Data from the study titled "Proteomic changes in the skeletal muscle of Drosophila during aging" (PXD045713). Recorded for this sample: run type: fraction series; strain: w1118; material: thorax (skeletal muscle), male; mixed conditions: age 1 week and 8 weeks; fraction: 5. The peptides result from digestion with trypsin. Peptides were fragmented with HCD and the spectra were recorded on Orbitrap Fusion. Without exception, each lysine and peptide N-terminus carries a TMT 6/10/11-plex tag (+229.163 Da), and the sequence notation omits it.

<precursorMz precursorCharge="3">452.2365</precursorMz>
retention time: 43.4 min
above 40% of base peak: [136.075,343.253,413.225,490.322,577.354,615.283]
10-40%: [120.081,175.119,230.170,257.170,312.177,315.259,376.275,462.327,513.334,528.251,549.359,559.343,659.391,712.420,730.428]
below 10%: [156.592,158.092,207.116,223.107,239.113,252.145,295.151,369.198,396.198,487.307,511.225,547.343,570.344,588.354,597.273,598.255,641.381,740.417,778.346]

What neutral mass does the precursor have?
It is 1353.688 Da, since (m/z − 1.00728) × 3 gives that value.

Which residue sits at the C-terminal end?
Arginine, written R.

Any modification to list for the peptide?
No, none to report.

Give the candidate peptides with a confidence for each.
1. LFSYSDTHR (confidence 99%)

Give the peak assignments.
120.081: F immonium
136.075: Y immonium
156.592: y2++
158.092: y1-NH3
175.119: y1
207.116: y3++
230.170: tag ion
239.113: internal TH
295.151: y2-NH3
312.177: y2
315.259: a1
343.253: b1
396.198: y3-NH3
413.225: y3
462.327: a2
490.322: b2
511.225: y4-NH3
528.251: y4
549.359: a3
559.343: b3-H2O
577.354: b3
597.273: y5-H2O
598.255: y5-NH3
615.283: y5
712.420: a4
740.417: b4
778.346: y6

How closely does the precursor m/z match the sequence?
m/z calculated: 452.2366. Resulting error: -0.2 ppm.

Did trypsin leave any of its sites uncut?
Zero missed sites.

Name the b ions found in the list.
b1, b2, b3 and b4.

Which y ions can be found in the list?
y1, y2, y3, y4, y5 and y6.